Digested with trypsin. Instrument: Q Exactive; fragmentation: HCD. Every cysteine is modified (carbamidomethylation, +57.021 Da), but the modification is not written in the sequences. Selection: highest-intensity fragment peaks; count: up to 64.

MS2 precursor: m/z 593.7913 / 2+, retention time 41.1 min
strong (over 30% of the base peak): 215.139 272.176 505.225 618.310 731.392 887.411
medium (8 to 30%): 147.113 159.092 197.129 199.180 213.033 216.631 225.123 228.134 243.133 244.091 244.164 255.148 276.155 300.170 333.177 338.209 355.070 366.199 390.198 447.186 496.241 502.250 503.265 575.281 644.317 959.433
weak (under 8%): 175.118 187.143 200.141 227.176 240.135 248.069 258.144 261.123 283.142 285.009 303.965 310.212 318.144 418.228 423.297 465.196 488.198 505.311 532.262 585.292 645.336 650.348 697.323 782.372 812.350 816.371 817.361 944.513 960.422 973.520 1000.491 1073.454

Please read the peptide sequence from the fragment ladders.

At charge 2+, a precursor m/z of 593.7913 gives a neutral mass of 1185.568 Da.

y series | from C-terminus | start H2O + H+ (19.018):
y1 147.113: +128.095 = K
y2 276.155: +129.042 = E
y4 502.250: +226.095 = a gap that fits E + P (order open)
y6 644.317: +142.067 = maybe A + A
y8 816.371: +172.054 = a gap that fits D + G (order open)
y9 887.411: +71.040 = A
y10 1000.491: +113.080 = L/I
The gap from the last y ion to the whole peptide (MH+) is 186.08, which corresponds to W

Reading, N- to C-terminus: WLA[gap 172.054][gap 142.067][gap 226.095]EK (unresolved stretches are given as masses). L stands for leucine or isoleucine, which have the same mass.

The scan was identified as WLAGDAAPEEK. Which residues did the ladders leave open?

The gap of 172.054 is GD, calculated 172.048.
The gap of 142.067 is AA, calculated 142.074.
The gap of 226.095 is PE, calculated 226.095.
Its calculated mass is 1185.567 Da, and the precursor gives 1185.568.

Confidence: 99%
Assigned peaks: 887.411: y(9)+; 272.176: a(2)+; 502.250: y(4)+; 147.113: y(1)+; 276.155: y(2)+; 159.092: immonium W; 300.170: b(2)+; 644.317: y(6)+; 816.371: y(8)+; 258.144: y(2)-H2O+; 1000.491: y(10)+